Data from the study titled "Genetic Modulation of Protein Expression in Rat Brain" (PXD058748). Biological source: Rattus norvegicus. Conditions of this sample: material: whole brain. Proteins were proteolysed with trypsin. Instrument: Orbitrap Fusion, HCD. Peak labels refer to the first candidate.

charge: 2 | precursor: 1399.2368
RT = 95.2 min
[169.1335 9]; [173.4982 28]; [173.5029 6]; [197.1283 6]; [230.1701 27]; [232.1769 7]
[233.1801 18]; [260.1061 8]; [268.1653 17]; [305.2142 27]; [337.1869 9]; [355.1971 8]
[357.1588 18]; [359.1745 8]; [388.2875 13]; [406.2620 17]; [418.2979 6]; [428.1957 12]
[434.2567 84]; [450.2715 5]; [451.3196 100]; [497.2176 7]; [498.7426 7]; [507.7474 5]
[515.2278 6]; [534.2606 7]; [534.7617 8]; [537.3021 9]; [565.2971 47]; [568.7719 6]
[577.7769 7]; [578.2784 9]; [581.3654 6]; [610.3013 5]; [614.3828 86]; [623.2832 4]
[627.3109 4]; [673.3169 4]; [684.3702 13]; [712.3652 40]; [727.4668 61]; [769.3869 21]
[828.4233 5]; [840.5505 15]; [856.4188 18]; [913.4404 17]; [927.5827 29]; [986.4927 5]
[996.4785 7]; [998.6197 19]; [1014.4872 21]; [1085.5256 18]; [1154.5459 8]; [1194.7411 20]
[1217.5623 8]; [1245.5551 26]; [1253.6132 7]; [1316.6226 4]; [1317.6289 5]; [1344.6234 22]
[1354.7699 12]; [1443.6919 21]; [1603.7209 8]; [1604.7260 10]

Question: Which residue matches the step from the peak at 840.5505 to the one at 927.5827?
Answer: They sit 87.0322 apart, and that matches serine (S) (residue mass 87.0320).

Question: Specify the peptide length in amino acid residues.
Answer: A total of 20 residues.

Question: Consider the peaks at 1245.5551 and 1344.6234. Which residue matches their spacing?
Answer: The difference is 99.0683, which corresponds to valine (V), residue mass 99.0684.

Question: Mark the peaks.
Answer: 451.32 y1 | 614.38 y2 | 727.47 y3 | 840.55 y4 | 927.58 y5 | 998.62 y6 | 1194.74 y8 | 1354.77 y9 | 434.26 b1 | 565.30 b2 | 712.37 b3 | 769.39 b4 | 856.42 b5 | 913.44 b6 | 1014.49 b7 | 1085.53 b8 | 1245.56 b9 | 1344.62 b10 | 1443.69 b11 | 1603.72 b12 | 996.48 b7-H2O | 406.26 a1 | 537.30 a2 | 684.37 a3 | 828.42 a5 | 986.49 a7 | 1217.56 a9 | 1316.62 a10 | 169.13 int PV-CO | 197.13 int PV | 260.11 int C(+57.02)V | 268.17 int PVA | 355.20 int PVAS | 357.16 int VC(+57.02)P | 359.17 int C(+57.02)VV | 428.20 int C(+57.02)PVA | 581.37 int PVASIL | 305.21 cleaved tag | 1317.63 a10 iso1 | 1604.73 b12 iso1

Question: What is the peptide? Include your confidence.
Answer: (+304.21)-EMFGSGTAC(+57.02)VVC(+57.02)PVASILYK(+304.21)
Chance of being right: 99%

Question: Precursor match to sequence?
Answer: Expected m/z 1399.2328; deviation +2.9 ppm.

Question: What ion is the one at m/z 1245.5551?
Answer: The ion observed at m/z 1245.5551 is b9. It represents the first 9 residues (EMFGSGTAC), charge 1+.

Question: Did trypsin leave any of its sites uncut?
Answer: No, none.